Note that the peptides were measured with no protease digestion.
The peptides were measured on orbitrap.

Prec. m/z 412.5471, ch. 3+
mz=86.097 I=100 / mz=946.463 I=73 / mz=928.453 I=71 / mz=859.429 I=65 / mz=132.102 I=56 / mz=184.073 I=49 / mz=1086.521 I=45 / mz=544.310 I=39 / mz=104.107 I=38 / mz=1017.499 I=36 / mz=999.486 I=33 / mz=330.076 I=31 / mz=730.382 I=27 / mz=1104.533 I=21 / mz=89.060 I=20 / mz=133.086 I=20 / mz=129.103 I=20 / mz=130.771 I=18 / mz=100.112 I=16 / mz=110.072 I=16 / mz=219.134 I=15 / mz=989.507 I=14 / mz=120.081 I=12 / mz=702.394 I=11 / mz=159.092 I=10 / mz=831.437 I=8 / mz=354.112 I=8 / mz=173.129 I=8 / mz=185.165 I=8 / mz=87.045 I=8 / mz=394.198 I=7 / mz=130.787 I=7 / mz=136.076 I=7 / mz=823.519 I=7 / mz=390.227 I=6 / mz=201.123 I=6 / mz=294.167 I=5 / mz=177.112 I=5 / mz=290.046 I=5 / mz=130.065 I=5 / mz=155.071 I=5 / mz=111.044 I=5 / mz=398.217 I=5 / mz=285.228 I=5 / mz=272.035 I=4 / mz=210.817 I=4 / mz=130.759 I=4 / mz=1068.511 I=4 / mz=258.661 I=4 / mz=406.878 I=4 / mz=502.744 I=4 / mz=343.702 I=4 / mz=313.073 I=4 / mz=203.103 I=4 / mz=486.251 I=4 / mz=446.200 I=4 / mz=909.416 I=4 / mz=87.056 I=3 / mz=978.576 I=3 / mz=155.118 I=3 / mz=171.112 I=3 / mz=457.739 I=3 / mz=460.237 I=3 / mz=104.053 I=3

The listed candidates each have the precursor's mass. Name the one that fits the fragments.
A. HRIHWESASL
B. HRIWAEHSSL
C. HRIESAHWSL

(A)
Matching b and y ions: 9 for A, 5 for B and 6 for C.

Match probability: 0.99
Assignments: 86.097 imm(L/I), 110.072 imm(H), 132.102 y1, 159.092 imm(W), 201.123 y2-H2O, 219.134 y2, 294.167 b2, 390.227 b3-NH3, 544.310 b4, 702.394 a5, 730.382 b5, 831.437 a6, 859.429 b6, 928.453 b7-H2O, 946.463 b7, 989.507 a8, 999.486 b8-H2O, 1017.499 b8, 1086.521 b9-H2O, 1104.533 b9